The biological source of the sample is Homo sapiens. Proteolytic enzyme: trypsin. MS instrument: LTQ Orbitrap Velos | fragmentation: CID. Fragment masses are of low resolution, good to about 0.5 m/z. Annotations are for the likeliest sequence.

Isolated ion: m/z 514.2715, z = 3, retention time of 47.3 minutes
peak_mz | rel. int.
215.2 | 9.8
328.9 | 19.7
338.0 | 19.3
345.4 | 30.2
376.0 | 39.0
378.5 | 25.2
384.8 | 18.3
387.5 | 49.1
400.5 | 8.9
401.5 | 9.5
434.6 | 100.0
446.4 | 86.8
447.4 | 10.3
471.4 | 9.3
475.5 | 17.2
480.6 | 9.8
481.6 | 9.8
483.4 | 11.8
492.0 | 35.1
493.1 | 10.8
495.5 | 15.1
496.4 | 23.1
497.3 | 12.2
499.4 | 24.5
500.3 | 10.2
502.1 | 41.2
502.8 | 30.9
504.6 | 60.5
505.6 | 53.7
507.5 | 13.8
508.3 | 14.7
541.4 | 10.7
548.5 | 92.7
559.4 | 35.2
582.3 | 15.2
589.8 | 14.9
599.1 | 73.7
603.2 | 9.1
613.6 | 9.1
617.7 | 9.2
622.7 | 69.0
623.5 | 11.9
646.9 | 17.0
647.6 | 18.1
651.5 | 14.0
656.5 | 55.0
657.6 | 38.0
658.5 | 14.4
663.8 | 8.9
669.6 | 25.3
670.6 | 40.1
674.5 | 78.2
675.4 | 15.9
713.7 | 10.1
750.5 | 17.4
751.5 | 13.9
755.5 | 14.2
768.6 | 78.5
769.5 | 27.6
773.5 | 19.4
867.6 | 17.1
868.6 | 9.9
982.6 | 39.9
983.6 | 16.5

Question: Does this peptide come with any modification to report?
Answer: Yes. Mods: carbamidomethylation on C13 and a heavy SILAC label on R14.

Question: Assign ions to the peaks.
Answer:
y2+: 345.4
y3+: 446.4
y4+: 559.4
y5+: 674.5
y5++: 338.0
y6+: 773.5
y6++: 387.5
y8++: 480.6
y11++: 622.7
b5+: 483.4
b6+: 582.3
b8+: 768.6
b8++: 384.8
b9+: 867.6
b9++: 434.6
b10+: 982.6
b10++: 492.0
b11++: 548.5
b12++: 599.1
y4-H2O+: 541.4
y6-H2O+: 755.5
b8-H2O++: 376.0
y3+ iso1: 447.4
y5+ iso1: 675.4
b8+ iso1: 769.5
b9+ iso1: 868.6
b10+ iso1: 983.6

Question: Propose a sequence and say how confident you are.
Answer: VPTANVSVVDLTC[+57.0215]R[+10.0083] (confidence 99%)

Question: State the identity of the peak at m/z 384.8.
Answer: The peak at m/z 384.8 is assigned to b8++, which represents the first 8 residues (VPTANVSV), charge 2+.